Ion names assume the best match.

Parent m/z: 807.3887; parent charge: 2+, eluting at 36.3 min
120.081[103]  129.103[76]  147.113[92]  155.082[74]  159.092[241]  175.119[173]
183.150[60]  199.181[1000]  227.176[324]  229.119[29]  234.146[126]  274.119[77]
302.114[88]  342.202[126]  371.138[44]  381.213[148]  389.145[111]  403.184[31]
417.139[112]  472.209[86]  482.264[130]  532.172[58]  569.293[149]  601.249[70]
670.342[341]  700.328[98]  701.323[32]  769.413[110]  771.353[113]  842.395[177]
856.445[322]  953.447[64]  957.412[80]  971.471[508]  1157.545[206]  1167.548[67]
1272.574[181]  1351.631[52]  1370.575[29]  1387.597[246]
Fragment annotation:
| m/z | ion |
|---|---|
| 199.181 | a2 |
| 971.471 | y9 |
| 670.342 | y6 |
| 227.176 | b2 |
| 856.445 | y8 |
| 1387.597 | y12 |
| 159.092 | imm W |
| 1157.545 | y10 |
| 1272.574 | y11 |
| 569.293 | y5 |
| 381.213 | y3 |
| 482.264 | y4 |
| 234.146 | y2 |
| 342.202 | b3 |
| 417.139 | internal-DN[Deamidated]W |
| 389.145 | internal-WDS |
| 769.413 | y7 |
| 120.081 | imm F |
| 147.113 | y1 |
| 302.114 | internal-N[Deamidated]W |
| 274.119 | internal-N[Deamidated]W-CO |
| 129.103 | y1-H2O |
| 953.447 | y9-H2O |
| 532.172 | internal-DN[Deamidated]WD |
| 371.138 | internal-WDS-H2O |
| 403.184 | internal-DSVT |
| 229.119 | internal-LD |
| 1370.575 | y12-NH3 |
Call: LLDN[Deamidated]WDSVTSTFSK - near certain
Mods: deamidation on N4; Molecular formula: C72H108N16O26; Bonds covered: 12 of 13; From protein: Apolipoprotein A-I (APOA1, P02647); Protein positions: 70-83; Taxon: Homo sapiens; Measured neutral mass: 1612.763 Da; Residues the ladder does not order: none

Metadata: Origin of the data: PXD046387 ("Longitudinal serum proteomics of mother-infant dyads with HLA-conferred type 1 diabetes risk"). This one is from Homo sapiens. Sample conditions: material: serum; clinical group: HLA-conferred type 1 diabetes risk. Proteins were cut into peptides with trypsin. Fragment spectra were generated by HCD and measured on Q Exactive HF.